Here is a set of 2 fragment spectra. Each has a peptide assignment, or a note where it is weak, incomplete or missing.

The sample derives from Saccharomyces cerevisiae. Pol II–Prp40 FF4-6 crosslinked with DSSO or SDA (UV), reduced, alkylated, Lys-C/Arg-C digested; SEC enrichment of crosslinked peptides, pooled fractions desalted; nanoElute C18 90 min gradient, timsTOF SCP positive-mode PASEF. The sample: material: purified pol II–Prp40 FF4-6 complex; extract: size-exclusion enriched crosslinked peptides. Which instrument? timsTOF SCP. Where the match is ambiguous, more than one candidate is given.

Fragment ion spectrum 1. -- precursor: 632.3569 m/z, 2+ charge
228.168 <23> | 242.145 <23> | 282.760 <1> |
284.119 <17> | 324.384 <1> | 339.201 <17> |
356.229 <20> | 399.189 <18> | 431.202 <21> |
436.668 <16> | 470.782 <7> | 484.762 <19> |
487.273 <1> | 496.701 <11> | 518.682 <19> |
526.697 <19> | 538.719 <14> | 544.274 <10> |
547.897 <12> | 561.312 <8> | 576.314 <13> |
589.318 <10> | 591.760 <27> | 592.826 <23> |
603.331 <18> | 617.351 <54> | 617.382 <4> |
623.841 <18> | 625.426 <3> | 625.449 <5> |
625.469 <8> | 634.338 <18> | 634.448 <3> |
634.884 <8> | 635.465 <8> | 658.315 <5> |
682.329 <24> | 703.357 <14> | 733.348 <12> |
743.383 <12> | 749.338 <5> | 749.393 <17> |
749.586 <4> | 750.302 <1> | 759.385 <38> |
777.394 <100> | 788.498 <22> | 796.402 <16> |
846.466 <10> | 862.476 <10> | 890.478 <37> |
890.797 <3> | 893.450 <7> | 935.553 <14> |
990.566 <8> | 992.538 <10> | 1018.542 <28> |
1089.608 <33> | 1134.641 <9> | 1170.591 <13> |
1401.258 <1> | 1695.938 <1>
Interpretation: (+27.99)-GSRFISTLQVK (leaning) / GS(+27.99)RFISTLQVK (doubtful)
Localization is not certain.
Neutral mass: 1262.699 Da
Peaks accounted for, assuming the first: 788.498 y7 | 935.553 y8 | 589.318 b5 | 777.394 b7 | 890.478 b8 | 1018.542 b9 | 356.229 y3-H2O | 759.385 b7-H2O | 623.841 precursor-NH3++

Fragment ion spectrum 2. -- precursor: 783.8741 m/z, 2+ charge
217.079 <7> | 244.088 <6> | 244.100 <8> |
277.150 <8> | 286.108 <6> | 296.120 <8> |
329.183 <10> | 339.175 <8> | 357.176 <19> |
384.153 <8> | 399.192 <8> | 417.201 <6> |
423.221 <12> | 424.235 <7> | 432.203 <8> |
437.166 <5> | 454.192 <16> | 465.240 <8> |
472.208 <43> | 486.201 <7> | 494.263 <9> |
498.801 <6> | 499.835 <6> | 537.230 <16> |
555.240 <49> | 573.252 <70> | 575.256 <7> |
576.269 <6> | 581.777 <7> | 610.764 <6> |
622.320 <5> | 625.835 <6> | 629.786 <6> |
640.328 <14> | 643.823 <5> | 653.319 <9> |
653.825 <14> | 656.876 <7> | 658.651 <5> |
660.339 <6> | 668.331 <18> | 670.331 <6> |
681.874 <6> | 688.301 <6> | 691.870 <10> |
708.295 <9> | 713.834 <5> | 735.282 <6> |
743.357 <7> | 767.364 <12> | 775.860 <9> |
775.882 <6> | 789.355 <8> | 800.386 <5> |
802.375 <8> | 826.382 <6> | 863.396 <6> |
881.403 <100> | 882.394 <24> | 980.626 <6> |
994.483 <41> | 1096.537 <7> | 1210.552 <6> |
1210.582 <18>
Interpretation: (+27.99)-QSLDTIGGSDAAFEK (fairly confident)
Formula: C66H103N17O27 | Neutral mass: 1565.734 Da
Peaks accounted for: 423.221 y3 | 494.263 y4 | 767.364 y7 | 881.403 y9 | 994.483 y10 | 1210.552 y12 | 244.088 b2 | 357.176 b3 | 472.208 b4 | 573.252 b5 | 743.357 b7 | 800.386 b8 | 863.396 y9-H2O | 432.203 y9-H2O++ | 653.319 y13-H2O++ | 454.192 b4-H2O | 555.240 b5-H2O | 668.331 b6-H2O | 329.183 a3 | 417.201 int. SLDT | 653.825 y13-H2O++ iso1